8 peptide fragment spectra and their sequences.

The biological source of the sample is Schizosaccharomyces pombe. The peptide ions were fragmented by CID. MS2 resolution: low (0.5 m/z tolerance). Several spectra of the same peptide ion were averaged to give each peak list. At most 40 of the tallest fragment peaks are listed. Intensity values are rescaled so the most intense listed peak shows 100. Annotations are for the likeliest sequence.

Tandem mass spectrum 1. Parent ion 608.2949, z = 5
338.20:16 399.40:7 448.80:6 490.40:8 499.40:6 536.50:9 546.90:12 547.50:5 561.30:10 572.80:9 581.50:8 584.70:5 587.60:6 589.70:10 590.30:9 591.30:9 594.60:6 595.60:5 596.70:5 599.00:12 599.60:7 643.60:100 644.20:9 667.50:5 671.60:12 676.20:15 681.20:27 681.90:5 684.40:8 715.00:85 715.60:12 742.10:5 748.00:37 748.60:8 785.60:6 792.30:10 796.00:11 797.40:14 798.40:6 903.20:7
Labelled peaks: 338.20 (y2 +YR) | 643.60 (y16 3+) | 681.20 (y17 3+ +L) | 715.00 (y18 3+ +T) | 748.00 (y19 3+ +V) | 684.40 (b6) | 797.40 (b7 +L) | 448.80 (b8 2+ +V) | 499.40 (b9 2+ +T) | 792.30 (b21 3+) | 798.40 (b7 isotope)
Peptide candidates:
- NHFITALVTLGEGNHNYHHAFPNDYR, fairly confident
Modifications: none
Explained intensity: 57%
Protein: Probable acyl-CoA desaturase (SPCC1281.06c, O94523)
Location: 270-295
Taxon: Schizosaccharomyces pombe
Order taken from the database: N1-A6, G11-F21, P22-D24, Y25-R26

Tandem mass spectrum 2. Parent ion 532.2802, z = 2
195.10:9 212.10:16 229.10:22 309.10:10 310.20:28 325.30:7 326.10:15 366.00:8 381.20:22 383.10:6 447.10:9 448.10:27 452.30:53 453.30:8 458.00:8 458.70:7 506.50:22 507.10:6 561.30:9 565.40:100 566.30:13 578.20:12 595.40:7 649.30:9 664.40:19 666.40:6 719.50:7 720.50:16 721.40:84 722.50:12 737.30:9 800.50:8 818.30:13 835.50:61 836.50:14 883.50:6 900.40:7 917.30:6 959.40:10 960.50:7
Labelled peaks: 310.20 (y2 +YK) | 381.20 (y3 +A) | 452.30 (y4 +A) | 565.40 (y5 +I) | 664.40 (y6 +V) | 721.40 (y7 +G) | 835.50 (y8 +N) | 229.10 (b2 +NN) | 212.10 (b2-NH3) | 325.30 (b3-H2O) | 326.10 (b3-NH3) | 383.10 (b4-NH3) | 595.40 (b6-NH3) | 666.40 (b7-NH3) | 737.30 (b8-NH3) | 900.40 (b9-NH3) | 453.30 (y4 isotope) | 566.30 (y5 isotope) | 722.50 (y7 isotope) | 836.50 (y8 isotope)
Peptide candidates:
- NNNGVIAAYK, confident
Modifications: none
Explained intensity: 71%
Protein: 3'(2'),5'-bisphosphate nucleotidase (tol1, O94505)
Location: 319-328
Taxon: Schizosaccharomyces pombe
Order taken from the database: Y9-K10

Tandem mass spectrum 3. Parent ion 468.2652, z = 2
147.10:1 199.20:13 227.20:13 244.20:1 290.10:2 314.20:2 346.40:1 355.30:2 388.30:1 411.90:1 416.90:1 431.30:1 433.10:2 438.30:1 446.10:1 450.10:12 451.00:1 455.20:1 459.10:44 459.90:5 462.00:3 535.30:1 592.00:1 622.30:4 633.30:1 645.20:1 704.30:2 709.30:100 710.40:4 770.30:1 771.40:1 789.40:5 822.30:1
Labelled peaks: 622.30 (y5) | 709.30 (y6 +S) | 227.20 (b2 +LI) | 789.40 (b7) | 199.20 (a2) | 459.10 (prec-H2O 2+) | 710.40 (y6 isotope)
Peptide candidates:
- LISSM(+15.99)QIK, confident
Modifications: oxidation on M5
Explained intensity: 79%
Protein: DNA-directed RNA polymerase II subunit RPB2 (rpb2, Q02061)
Location: 235-242
Taxon: Schizosaccharomyces pombe
Order taken from the database: S4-I7

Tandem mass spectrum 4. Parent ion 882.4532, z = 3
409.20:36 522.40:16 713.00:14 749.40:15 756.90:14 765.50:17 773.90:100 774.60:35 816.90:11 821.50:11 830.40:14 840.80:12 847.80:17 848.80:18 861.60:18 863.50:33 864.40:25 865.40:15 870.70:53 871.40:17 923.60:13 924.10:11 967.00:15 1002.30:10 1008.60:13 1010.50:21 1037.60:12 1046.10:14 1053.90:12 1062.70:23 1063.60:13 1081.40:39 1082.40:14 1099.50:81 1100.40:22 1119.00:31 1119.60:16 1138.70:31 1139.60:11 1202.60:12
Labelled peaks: 409.20 (y3 +SM(+15.99)R) | 522.40 (y4 +L) | 749.40 (y6 +NI) | 863.50 (y7 +N) | 773.90 (y14 2+) | 830.40 (y15 2+ +I) | 923.60 (y17 2+ +AD) | 967.00 (y18 2+ +S) | 1010.50 (y19 2+ +S) | 1046.10 (y20 2+ +A) | 1081.40 (y21 2+ +A) | 1202.60 (y23 2+ +EL) | 871.40 (b9) | 1099.50 (b11 +DI) | 713.00 (b14 2+ +PEV) | 1062.70 (b21 2+) | 1119.00 (b22 2+ +L) | 821.50 (y15-H2O 2+) | 1100.40 (b11 isotope)
Peptide candidates:
- LQELAASSADIPEVGSTLNNILSM(+15.99)R, confident
Modifications: oxidation on M24
Explained intensity: 58%
Protein: Cell division control protein 15 (cdc15, Q09822)
Location: 69-93
Taxon: Schizosaccharomyces pombe
Order taken from the database: L1-Q2, E3-L4, P12-V14, G15-L18, N20-I21, S23-R25

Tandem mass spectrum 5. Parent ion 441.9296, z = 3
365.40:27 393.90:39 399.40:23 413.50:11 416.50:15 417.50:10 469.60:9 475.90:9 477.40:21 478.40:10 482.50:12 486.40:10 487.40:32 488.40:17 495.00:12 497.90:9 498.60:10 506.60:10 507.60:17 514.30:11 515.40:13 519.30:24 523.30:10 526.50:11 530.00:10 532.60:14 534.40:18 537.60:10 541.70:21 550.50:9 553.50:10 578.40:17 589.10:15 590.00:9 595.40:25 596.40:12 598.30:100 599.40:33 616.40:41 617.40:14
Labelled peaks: 416.50 (y3 +LRK) | 487.40 (y4 +A) | 616.40 (y5 +E) | 365.40 (y6 2+ +I) | 477.40 (y8 2+ +SH) | 598.30 (y10 2+ +LE) | 595.40 (b5) | 596.40 (b5 isotope) | 617.40 (y5 isotope)
Peptide candidates:
- KLESHIEALRK, confident
Modifications: none
Explained intensity: 39%
Protein: Protein BZZ1 (bzz1, Q09746)
Location: 121-131
Taxon: Schizosaccharomyces pombe
Order taken from the database: L2-E3, S4-H5, L9-K11

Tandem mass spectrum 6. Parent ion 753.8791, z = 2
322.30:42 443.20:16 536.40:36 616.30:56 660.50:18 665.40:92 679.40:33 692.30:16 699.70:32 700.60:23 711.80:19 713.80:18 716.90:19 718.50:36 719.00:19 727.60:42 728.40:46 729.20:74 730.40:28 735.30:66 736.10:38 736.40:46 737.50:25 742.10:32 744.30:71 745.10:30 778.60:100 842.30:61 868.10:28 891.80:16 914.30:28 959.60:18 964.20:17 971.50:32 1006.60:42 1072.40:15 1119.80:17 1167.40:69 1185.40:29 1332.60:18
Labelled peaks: 322.30 (y2 +FR) | 536.40 (y4 +TI) | 665.40 (y5 +E) | 778.60 (y6 +I) | 1006.60 (y8 +DI) | 1119.80 (y9 +I) | 616.30 (b5) | 842.30 (b7 +II) | 971.50 (b8 +E) | 1072.40 (b9 +T) | 1332.60 (b11 +IF)
Peptide candidates:
- Q(-17.03)EM(+15.99)IDIIETIFR, confident
Modifications: cyclisation to pyroglutamate on Q1 and oxidation on M3
Explained intensity: 35%
Protein: Mitosis protein dim1 (dim1, P87215)
Location: 110-121
Taxon: Schizosaccharomyces pombe
Order taken from the database: Q1-M3

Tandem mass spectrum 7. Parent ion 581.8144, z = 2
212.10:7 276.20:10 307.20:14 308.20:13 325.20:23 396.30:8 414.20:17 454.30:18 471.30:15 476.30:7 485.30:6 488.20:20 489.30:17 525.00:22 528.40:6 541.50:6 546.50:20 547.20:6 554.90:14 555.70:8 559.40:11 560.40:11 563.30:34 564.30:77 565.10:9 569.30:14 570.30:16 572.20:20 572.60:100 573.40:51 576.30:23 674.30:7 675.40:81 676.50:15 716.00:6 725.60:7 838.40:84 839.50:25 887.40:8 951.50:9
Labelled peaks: 276.20 (y2 +TR) | 489.30 (y4 +NV) | 576.30 (y5 +S) | 675.40 (y6 +V) | 838.40 (y7 +Y) | 951.50 (y8 +L) | 476.30 (y8 2+) | 525.00 (y9 2+ +P) | 212.10 (b2 +NP) | 325.20 (b3 +L) | 488.20 (b4 +Y) | 674.30 (b6 +VS) | 887.40 (b8 +NV) | 307.20 (b3-H2O) | 569.30 (b5-H2O) | 570.30 (b5-NH3) | 471.30 (y4-H2O or b4-NH3) | 572.60 (prec-H2O 2+) | 676.50 (y6 isotope) | 839.50 (y7 isotope)
Peptide candidates:
- NPLYVSNVTR, confident
Modifications: none
Explained intensity: 60%
Order taken from the database: N7-V8, T9-R10

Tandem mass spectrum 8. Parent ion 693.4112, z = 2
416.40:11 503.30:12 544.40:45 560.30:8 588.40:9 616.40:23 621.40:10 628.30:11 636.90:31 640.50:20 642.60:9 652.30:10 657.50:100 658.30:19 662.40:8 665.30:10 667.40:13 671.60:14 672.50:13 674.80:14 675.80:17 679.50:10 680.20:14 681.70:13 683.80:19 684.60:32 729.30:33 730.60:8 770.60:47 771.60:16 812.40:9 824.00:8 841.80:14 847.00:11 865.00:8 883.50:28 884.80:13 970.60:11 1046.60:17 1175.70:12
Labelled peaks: 416.40 (y3 +IQR) | 544.40 (y4 +Q) | 657.50 (y5 +I) | 770.60 (y6 +I) | 883.50 (y7 +L) | 1046.60 (y8 +Y) | 1175.70 (y9 +E) | 636.90 (y10 2+ +P) | 503.30 (b4) | 616.40 (b5 +L) | 729.30 (b6 +I) | 970.60 (b8 +IQ) | 588.40 (y9 2+ or a5) | 684.60 (prec-H2O 2+) | 771.60 (y6 isotope)
Peptide candidates:
- LPEYLIIQIQR, confident
Modifications: none
Explained intensity: 59%
Protein: Probable ubiquitin carboxyl-terminal hydrolase 4 (ubp4, O60139)
Location: 462-472
Taxon: Schizosaccharomyces pombe
Order taken from the database: I9-R11